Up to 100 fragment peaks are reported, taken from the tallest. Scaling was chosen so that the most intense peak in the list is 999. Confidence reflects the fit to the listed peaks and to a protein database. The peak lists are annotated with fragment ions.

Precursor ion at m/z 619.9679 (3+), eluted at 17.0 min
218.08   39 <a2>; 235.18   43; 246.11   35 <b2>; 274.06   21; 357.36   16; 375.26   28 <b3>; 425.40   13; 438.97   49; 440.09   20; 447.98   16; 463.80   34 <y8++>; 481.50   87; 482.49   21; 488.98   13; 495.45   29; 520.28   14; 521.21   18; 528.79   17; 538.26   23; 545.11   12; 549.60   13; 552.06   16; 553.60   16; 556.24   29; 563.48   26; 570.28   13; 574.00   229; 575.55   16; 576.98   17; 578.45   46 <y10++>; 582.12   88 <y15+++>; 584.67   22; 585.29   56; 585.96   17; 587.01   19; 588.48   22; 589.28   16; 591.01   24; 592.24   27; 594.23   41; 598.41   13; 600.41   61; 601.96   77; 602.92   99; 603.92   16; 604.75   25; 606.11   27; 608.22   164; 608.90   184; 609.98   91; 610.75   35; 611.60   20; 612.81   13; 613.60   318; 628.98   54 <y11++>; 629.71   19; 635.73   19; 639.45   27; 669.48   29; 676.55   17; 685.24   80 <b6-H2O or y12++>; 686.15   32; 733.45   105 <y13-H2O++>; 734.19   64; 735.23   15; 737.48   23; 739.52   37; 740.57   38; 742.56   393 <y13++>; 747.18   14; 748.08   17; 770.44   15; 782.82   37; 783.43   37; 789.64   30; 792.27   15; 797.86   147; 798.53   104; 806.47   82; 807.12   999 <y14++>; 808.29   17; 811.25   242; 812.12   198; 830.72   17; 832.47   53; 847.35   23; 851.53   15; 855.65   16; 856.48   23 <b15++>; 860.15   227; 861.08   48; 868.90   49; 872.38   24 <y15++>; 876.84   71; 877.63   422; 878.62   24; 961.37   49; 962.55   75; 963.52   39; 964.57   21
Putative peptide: NMENLTNDRLHTNGTK, firm
Mods: none | Cleavages seen: 7 of 15 | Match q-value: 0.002 | Protein match: Glycoside hydrolase family 31 (Amuc_1008, B2UQU9) | Residues: 1243-1258 | Residues whose order the peaks leave open: N4-L5, N7-D8, R9-T15

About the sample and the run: Taxonomy: Akkermansia muciniphila ATCC BAA-835. Sample conditions: strain: Muc T (ATCC BAA-835); material: cells; genotype: wild type; medium: basal medium with 0.5% purified mucin; time: 15 h. The digestion used trypsin. Fragmentation was carried out by CID, with LTQ Orbitrap as the instrument. Low-resolution MS/MS; allow 0.5 m/z on fragment masses.